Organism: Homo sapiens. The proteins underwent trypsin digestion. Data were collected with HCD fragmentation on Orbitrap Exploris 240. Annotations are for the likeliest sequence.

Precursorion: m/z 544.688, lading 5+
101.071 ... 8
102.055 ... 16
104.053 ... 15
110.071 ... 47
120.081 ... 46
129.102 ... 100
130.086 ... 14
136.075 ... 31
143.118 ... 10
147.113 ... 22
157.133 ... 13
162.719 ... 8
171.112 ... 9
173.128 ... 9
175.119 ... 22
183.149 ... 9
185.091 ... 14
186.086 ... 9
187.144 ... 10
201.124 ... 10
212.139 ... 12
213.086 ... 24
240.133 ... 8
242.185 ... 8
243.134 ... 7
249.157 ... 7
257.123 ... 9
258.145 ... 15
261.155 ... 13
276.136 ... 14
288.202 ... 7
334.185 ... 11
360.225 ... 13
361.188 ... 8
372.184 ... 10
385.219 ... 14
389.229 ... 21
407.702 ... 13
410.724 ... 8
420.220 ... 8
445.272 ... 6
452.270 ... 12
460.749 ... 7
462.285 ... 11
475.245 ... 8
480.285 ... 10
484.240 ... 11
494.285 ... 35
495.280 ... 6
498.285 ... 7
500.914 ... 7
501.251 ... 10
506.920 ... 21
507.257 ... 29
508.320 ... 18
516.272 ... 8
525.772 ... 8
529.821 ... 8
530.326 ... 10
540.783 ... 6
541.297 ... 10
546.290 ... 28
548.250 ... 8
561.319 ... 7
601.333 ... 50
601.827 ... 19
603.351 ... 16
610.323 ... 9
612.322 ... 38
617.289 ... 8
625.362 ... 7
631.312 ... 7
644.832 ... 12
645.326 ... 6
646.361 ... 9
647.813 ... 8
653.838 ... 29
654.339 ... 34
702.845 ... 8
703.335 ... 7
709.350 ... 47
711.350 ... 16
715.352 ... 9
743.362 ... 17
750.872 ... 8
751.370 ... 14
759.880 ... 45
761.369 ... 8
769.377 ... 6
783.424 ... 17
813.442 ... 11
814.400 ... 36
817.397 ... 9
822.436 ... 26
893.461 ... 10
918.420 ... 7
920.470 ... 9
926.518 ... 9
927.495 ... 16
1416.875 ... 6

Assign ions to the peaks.
147.113,y1 +K
625.362,y5
783.424,y7 +SA
460.749,y8²⁺ +H
610.323,y11²⁺ +GLE
653.838,y12²⁺ +S
711.350,y13²⁺ +D
759.880,y14²⁺ +P
506.920,y14³⁺
817.397,y15²⁺ +D
276.136,b2 +M(+15.99)K
603.351,b5 +LTL
494.285,b10²⁺
601.333,b12²⁺ +VD
129.102,y1-H2O
130.086,y1-NH3
258.145,y2-H2O
644.832,y12-H2O²⁺
645.326,y12-NH3²⁺
702.845,y13-NH3²⁺
750.872,y14-H2O²⁺
751.370,y14-NH3²⁺
212.139,b2-CH4SO
186.086,int. GGA
257.123,int. GGAA
102.055,immonium E
104.053,immonium M
110.071,immonium H
507.257,y14³⁺ iso1
654.339,y12²⁺ iso1

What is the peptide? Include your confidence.
* M(+15.99)KLTLKGGAAVDPDSGLEHSAHVLEK | 0.99

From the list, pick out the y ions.
y1, y5, y7, y8, y11, y12, y13, y14 and y15.

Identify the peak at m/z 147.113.
Assignment for m/z 147.113: y1, i.e. the last residue (K), charge 1+.

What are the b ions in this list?
b2, b5, b10 and b12.

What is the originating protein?
Poly [ADP-ribose] polymerase 1 (PARP1, P09874), residues 523 to 548.